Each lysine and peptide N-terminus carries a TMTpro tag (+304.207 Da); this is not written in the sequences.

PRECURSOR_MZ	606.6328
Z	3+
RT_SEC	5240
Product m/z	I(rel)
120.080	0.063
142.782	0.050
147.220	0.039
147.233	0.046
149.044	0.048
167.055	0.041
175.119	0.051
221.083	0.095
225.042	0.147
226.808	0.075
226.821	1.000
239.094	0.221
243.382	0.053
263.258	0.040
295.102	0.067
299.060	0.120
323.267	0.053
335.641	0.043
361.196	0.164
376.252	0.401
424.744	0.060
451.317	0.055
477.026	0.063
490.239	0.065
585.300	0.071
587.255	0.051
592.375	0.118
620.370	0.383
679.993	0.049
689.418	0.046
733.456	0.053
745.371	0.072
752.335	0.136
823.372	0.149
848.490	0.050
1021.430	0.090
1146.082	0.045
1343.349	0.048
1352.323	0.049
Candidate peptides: {"APFLDM(ox)AFDEWR": 0.99}
PTMs: oxidation on M6 | Elemental formula: C78[13C]7H121N17[15N]2O23S | Bond coverage: 9 of 11 | Observed mass: 1816.877 Da | Residues whose order the peaks leave open: P2-F3, F8-D9
Annotated peaks: 120.080 imm(F) | 175.119 y1 | 361.196 y2 | 376.252 b1 | 490.239 y3 | 585.300 prec-CH4SO³⁺ | 587.255 y4-H2O | 592.375 a3 | 620.370 b3 | 733.456 b4 | 752.335 y5 | 823.372 y6 | 848.490 b5 | 1021.430 y8-CH4SO

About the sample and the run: Proteolytic enzyme: trypsin. Tandem mass spectra were obtained on Orbitrap Fusion Lumos.